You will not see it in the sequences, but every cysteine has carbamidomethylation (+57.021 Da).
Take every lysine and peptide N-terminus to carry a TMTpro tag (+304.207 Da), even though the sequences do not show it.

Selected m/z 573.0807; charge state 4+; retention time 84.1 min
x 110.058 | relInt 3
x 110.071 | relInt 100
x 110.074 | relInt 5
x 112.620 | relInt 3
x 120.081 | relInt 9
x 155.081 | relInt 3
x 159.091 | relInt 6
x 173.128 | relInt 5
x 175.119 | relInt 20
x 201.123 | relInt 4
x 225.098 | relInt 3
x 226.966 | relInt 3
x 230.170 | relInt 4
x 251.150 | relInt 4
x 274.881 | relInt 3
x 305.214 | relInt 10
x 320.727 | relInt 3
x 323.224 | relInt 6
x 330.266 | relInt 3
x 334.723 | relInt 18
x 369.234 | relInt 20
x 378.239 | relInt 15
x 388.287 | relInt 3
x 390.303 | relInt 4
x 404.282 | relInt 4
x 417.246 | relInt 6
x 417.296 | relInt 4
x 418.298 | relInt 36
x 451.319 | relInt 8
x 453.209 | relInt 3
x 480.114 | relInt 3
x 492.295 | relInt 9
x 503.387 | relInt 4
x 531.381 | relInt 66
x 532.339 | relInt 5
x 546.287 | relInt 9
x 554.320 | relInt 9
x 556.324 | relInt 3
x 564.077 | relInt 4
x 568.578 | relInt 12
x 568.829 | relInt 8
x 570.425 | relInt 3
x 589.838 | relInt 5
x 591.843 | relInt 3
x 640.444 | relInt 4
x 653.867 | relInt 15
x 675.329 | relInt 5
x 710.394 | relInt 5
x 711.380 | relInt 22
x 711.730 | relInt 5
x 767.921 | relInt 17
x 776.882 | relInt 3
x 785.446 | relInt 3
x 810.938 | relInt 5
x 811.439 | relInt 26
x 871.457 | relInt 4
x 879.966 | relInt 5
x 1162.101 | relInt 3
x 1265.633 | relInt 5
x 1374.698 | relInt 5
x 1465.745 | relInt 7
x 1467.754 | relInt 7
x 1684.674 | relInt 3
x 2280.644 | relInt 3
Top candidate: LLHSLDQAKEELER
Confidence in the match: secure, 99%
Next best: none
PTMs: only the fixed ones
Formula: C88[13C]14H171N23[15N]4O31
Calculated mass: 2288.2985 Da
Mass error: -2.1 ppm
Cleavages seen: 12 of 13
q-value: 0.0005
From protein: Laminin subunit alpha-5 (LAMA5, O15230)
Protein positions: 2443-2456
Protein's organism: Homo sapiens
Explained peaks: 110.071 is immonium H, 531.381 is b2, 418.298 is b1, 811.439 is y11(2+), 711.380 is y9(2+), 369.234 is b4-18(2+), 175.119 is y1, 334.723 is b3(2+), 767.921 is y10(2+), 378.239 is b4(2+), 653.867 is y8(2+), 568.578 is precursor-18(4+), 305.214 is tag ion, 554.320 is y6(2+), 492.295 is b6(2+), 546.287 is y4, 568.829 is precursor-17(4+), 417.246 is y3, 589.838 is y7(2+), 879.966 is y12(2+), 173.128 is internal SL-28, 675.329 is y5, 390.303 is a1, 871.457 is y12-17(2+), 251.150 is internal LH, 503.387 is a2, 640.444 is a3, 201.123 is internal SL, 556.324 is b7(2+), 225.098 is internal HS, 591.843 is b8(2+), 453.209 is internal HSLD

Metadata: Sample from Homo sapiens. Enzymatic digestion was performed using trypsin. Spectra were recorded on Orbitrap Exploris 480 using HCD fragmentation.